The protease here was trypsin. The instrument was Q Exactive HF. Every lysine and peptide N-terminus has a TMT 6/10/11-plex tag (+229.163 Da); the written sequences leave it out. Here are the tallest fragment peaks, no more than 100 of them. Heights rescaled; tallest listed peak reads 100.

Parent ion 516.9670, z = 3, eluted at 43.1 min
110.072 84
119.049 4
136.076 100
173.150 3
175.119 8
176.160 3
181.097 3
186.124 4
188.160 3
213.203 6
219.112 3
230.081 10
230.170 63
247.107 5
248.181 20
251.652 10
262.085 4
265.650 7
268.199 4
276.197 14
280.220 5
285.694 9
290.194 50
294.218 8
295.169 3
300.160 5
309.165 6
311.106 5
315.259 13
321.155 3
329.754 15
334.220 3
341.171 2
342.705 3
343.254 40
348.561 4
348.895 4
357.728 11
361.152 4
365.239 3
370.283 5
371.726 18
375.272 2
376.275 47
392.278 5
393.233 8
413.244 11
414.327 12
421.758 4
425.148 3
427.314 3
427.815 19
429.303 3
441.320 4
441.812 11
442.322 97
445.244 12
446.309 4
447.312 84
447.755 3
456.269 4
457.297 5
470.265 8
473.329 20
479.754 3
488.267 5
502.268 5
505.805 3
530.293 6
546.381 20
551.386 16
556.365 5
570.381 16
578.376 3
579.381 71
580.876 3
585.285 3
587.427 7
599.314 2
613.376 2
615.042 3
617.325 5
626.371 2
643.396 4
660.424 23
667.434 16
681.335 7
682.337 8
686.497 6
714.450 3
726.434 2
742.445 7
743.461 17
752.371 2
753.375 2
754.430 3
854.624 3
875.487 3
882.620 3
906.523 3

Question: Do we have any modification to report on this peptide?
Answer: Yes. Modification entry: oxidation on M5.

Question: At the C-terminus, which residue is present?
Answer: K = lysine.

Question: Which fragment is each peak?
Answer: y1 (376.275) | y2 (447.312) | y3 (546.381) | y4 (660.424) | b1 (343.254) | b2 (442.322) | b3 (579.381) | b3^2 (290.194) | b4 (742.445) | b4^2 (371.726) | b5^2 (445.244) | b6^2 (502.268) | y2-18 (429.303) | y4-17 (643.396) | y5-64 (743.461) | y6-64 (906.523) | a1 (315.259) | a2 (414.327) | a3 (551.386) | a4 (714.450) | int M[+15.9949]N (262.085) | int YM[+15.9949] (311.106) | int M[+15.9949]NV (361.152) | int YM[+15.9949]N (425.148) | imm. H (110.072) | imm. Y (136.076) | intact tag (230.170)

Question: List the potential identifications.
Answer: LVHYM[+15.9949]NVAK
Confidence: 99%

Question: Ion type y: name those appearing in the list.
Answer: y1, y2, y3 and y4.

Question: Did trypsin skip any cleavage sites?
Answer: The peptide contains none.

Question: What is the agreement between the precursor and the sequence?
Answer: With a calculated m/z of 516.9706, the error comes to -7.0 ppm.

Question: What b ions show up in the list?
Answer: b1, b2, b3, b4, b5 and b6.